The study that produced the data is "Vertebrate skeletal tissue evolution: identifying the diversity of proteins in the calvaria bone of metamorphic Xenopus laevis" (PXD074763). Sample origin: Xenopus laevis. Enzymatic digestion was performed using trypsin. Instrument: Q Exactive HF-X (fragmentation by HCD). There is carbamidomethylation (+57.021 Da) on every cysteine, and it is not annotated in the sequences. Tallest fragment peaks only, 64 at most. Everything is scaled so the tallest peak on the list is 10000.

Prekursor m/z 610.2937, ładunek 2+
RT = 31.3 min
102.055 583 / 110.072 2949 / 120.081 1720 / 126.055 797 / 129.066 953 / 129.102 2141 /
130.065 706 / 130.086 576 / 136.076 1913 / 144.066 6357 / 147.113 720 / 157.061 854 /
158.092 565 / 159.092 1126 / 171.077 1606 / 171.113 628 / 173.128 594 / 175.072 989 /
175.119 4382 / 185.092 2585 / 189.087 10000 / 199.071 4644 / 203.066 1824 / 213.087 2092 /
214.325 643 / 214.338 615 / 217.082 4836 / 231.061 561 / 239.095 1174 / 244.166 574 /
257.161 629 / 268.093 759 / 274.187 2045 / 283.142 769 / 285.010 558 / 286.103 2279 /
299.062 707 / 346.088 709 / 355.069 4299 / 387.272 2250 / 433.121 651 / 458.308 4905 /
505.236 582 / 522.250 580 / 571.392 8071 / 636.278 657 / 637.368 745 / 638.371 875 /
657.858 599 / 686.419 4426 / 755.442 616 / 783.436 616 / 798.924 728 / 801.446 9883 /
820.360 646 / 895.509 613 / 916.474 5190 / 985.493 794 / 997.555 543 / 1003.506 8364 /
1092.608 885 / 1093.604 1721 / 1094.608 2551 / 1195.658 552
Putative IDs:
* DTSDN[Deamidated]DIALVR 99%
PTMs: deamidation on N5 | Elemental formula: C49H82N14O22 | Monoisotopic mass: 1218.5728 Da | Share of listed intensity explained: 60% | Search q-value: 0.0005 | Order not fixed by the main ion series: D1-T2
Peaks accounted for:
  189.09 a2
  801.45 y7
  1003.51 y9
  571.39 y5
  916.47 y8
  458.31 y4
  217.08 b2
  199.07 b2-H2O
  686.42 y6
  175.12 y1
  286.10 b3-H2O
  387.27 y3
  274.19 y2
  203.07 internal SD
  175.07 internal SD-CO
  985.49 y9-H2O
  346.09 internal DN[Deamidated]D
  433.12 internal SDN[Deamidated]D
  257.16 y2-NH3
  783.44 y7-H2O
  158.09 y1-NH3
  231.06 internal DN[Deamidated]